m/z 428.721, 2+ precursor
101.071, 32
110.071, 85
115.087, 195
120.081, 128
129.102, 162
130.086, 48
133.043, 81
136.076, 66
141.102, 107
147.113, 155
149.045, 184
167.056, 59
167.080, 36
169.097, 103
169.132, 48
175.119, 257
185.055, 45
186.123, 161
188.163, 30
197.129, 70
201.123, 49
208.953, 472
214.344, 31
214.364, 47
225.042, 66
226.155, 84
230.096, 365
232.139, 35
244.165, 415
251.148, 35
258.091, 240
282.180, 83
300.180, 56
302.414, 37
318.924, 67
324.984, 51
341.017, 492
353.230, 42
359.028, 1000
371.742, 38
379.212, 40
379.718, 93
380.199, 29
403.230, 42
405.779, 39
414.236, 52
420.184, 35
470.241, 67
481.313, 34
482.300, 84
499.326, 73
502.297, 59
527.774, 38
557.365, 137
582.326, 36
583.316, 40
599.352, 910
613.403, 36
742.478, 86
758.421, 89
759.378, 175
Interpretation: PC(+57.02)PVLDR (0.95)
Molecular formula: C36H61N11O11S | Cleavages seen: 5 of 6 | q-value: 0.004 | Precursor neutral mass: 855.427 Da | Peptide ends: one end was not made by the enzyme | Stretches of unproven order: L5-D6
Peak annotations: 133.043 (Imm-C(cam)) | 175.119 (y1) | 230.096 (a2) | 258.091 (b2) | 300.180 (y5++) | 380.199 (y6++) | 403.230 (y3) | 470.241 (internal-C(+57.02)PVL) | 502.297 (y4) | 582.326 (y5-NH3) | 599.352 (y5) | 759.378 (y6)

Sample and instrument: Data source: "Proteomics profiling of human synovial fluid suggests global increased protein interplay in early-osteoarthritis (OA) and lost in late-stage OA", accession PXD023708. Organism of origin: Homo sapiens. Conditions of this sample: material: synovial fluid; clinical group: knee osteoarthritis. The peptides result from digestion with trypsin. MS instrument: Q Exactive HF-X | fragmentation: HCD.